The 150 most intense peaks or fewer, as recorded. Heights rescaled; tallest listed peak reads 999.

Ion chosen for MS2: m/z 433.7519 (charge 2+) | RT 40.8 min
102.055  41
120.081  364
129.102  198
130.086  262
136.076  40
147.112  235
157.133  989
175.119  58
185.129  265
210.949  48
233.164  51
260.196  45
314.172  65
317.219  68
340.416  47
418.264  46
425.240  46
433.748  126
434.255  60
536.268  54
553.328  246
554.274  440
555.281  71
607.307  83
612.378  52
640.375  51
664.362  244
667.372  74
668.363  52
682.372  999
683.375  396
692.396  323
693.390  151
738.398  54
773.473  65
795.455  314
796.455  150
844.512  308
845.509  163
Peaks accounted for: none
Hits: not identified

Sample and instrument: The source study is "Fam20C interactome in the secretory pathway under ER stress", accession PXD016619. The sample was obtained from Homo sapiens. Sample details: strain: HepG2; material: cells; genotype: FLAG-tagged Fam20C overexpression; extract: anti-FLAG immunoprecipitation, in-gel digest. The proteins were cleaved with trypsin. Note that the data were acquired on Q Exactive with HCD fragmentation.